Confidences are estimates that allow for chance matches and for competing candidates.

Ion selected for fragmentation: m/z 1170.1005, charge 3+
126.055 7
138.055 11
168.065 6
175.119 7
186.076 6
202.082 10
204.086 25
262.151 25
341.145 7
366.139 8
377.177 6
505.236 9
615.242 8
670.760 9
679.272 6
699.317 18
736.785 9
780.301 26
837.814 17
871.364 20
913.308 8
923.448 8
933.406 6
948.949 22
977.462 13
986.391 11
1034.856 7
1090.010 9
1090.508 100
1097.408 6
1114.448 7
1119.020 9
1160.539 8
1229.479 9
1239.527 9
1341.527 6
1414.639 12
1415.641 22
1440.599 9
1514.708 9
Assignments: 175.119 = y1, 202.082 = b2, 262.151 = y2, 341.145 = internal PDQ, 377.177 = y3, 505.236 = y4, 615.242 = y11^2+, 670.760 = y12-17^2+, 679.272 = y12^2+, 699.317 = y6, 736.785 = y13^2+, 780.301 = y14^2+, 837.814 = y15^2+, 871.364 = y8, 913.308 = y16^2+, 986.391 = y9, 1034.856 = y19^2+, 1114.448 = y10, 1229.479 = y11, 1341.527 = b12, 1440.599 = b13
Top candidate: SNPDQADVDHDFVGDAC(+47.98)DSDQDQDGDGHQDSR (probable, 90%)
Formula: C134H194N44O66S
Protein's organism: Homo sapiens

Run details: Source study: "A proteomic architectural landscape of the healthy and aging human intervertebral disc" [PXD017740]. Taxonomy: Homo sapiens. Experimental condition: material: intervertebral disc; extract: 4M guanidine hydrochloride extract, tryptic peptides; fraction: high pH reversed-phase fraction 2. Proteolysis: trypsin. Instrument: Orbitrap Fusion Lumos, HCD.